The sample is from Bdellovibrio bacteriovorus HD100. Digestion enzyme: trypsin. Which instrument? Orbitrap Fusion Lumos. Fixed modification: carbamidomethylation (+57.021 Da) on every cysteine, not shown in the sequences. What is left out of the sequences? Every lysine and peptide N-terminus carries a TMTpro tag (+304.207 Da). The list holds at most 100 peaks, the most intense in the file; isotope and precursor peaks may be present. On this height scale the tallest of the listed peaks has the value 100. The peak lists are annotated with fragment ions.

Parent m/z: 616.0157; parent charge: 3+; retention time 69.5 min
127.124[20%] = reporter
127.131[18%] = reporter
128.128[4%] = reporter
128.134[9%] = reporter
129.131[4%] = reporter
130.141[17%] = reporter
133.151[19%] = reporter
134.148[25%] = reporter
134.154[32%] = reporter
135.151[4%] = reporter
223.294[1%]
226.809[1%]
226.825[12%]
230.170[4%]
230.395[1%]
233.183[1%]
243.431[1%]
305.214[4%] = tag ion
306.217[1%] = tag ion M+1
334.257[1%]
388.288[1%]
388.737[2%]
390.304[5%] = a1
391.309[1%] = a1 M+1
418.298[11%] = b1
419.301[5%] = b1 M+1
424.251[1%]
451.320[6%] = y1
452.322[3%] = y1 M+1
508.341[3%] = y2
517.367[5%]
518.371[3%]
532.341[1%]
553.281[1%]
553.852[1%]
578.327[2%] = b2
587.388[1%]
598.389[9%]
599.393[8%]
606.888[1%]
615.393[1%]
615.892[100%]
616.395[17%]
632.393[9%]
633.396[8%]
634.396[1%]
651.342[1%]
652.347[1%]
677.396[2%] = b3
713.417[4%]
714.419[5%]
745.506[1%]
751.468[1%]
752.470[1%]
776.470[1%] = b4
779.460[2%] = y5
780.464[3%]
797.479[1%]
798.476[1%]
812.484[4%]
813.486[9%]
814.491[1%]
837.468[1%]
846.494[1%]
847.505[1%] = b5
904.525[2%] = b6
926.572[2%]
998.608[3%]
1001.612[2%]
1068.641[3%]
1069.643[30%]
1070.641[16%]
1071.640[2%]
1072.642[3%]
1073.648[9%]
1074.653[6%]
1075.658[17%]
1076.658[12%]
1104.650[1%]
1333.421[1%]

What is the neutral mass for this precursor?
Take the m/z, subtract 1.00728, multiply what remains by 3, and you get 1845.025 Da.

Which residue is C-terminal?
K, lysine.

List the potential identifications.
ICVVAGYGDVGK, 0.99

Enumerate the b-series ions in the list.
b1, b2, b3, b4, b5 and b6.

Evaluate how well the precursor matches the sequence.
Theory gives m/z 616.0178; the error is then -3.4 ppm.

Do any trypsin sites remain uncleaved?
No missed cleavages.